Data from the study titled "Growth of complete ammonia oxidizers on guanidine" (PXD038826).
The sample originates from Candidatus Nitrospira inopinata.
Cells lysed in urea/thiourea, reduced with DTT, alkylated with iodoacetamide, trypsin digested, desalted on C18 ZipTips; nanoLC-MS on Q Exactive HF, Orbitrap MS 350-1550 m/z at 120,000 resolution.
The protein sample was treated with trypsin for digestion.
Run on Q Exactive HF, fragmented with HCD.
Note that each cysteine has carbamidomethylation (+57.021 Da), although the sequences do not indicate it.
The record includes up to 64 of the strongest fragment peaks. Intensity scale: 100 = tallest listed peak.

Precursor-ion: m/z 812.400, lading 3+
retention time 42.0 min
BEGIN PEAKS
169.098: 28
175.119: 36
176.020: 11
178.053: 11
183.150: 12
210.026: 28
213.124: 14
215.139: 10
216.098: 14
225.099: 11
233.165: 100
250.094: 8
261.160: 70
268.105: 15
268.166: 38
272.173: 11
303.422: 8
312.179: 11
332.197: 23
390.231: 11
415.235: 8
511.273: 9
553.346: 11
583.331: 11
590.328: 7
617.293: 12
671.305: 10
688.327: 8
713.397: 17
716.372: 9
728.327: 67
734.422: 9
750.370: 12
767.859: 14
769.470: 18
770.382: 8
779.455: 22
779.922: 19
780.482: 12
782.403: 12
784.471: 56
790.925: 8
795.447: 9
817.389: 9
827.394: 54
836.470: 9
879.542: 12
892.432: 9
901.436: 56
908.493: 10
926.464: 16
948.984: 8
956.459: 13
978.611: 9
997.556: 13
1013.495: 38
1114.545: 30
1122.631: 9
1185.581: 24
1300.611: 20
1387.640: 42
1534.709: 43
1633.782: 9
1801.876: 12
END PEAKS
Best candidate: FLASSQPAVFSDATSVVGCQAHR
Reliability: secure, 99%
Next best: n/a
Chemical formula: C105H163N31O34S; Matched intensity: 64%; Bonds covered: 17 of 22; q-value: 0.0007; From protein: Beta-N-acetylglucosaminidase (nagZ, A0A0S4KNX7); Protein's organism: Candidatus Nitrospira
Annotation: y1 at 175.12, y2 at 312.18, y4 at 511.27, y5 at 671.31, y6 at 728.33, y7 at 827.39, y8 at 926.46, y9 at 1013.50, y10 at 1114.55, y11 at 1185.58, y12 at 1300.61, y13 at 1387.64, y14 at 1534.71, y14^2+ at 767.86, y15 at 1633.78, y15^2+ at 817.39, y17 at 1801.88, y17^2+ at 901.44, b2 at 261.16, b3 at 332.20, y17-H2O^2+ at 892.43, y18-H2O^2+ at 956.46, b6-NH3 at 617.29, a2 at 233.17, PA internal at 169.10, SQ internal at 216.10, PAV internal at 268.17, PAVF internal at 415.24